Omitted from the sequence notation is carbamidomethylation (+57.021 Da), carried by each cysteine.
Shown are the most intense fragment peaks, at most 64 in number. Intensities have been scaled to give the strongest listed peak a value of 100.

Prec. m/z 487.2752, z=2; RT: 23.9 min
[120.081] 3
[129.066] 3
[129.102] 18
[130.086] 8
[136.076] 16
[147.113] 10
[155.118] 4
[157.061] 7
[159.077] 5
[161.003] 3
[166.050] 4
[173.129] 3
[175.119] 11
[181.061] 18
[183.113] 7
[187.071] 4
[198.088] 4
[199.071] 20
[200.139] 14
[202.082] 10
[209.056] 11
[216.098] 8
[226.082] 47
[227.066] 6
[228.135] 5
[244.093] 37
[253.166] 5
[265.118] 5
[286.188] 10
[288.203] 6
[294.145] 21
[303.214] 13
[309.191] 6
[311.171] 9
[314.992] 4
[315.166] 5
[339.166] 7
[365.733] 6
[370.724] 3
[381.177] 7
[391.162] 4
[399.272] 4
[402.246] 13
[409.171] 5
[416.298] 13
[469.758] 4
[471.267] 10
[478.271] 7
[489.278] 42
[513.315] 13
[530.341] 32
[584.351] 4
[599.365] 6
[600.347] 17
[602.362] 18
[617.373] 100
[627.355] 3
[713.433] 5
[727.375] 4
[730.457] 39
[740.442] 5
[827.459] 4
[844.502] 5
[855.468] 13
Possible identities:
  ENLSNIRK | 99%
Modified residues: none
Chemical formula: C40H72N14O14
Theoretical neutral mass: 972.5352 Da
Precursor error: +0.6 ppm
Cleavages seen: 7 of 7
Protein match: glutamate formimidoyltransferase (TDE_0296, Q73QZ7)
Protein positions: 137-144
Taxon: Treponema denticola
Observed mass: 972.536 Da
Residues whose order the peaks leave open: none
Identified fragments: y1-H2O (129.102); y1-NH3 (130.086); y1 (147.113); int(NL-CO) (200.139); int(SN) (202.082); a2 (216.098); b2-H2O (226.082); b2-NH3 (227.066); int(NL) (228.135); b2 (244.093); y2-NH3 (286.188); y2 (303.214); y5^2 (309.191); int(NLS) (315.166); b3-H2O (339.166); y6^2 (365.733); y3-NH3 (399.272); y3 (416.298); int(SNIR) (471.267); prec-H2O^2 (478.271); y4-NH3 (513.315); y4 (530.341); y5-H2O (599.365); y5-NH3 (600.347); y5 (617.373); y6-NH3 (713.433); y6 (730.457); y7 (844.502)

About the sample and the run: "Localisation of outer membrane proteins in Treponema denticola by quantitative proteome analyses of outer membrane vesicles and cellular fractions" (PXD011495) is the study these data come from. Source organism: Treponema denticola ATCC 35405. Recorded for this sample: strain: ATCC 35405. Protease: trypsin. The peptides were measured on Q Exactive.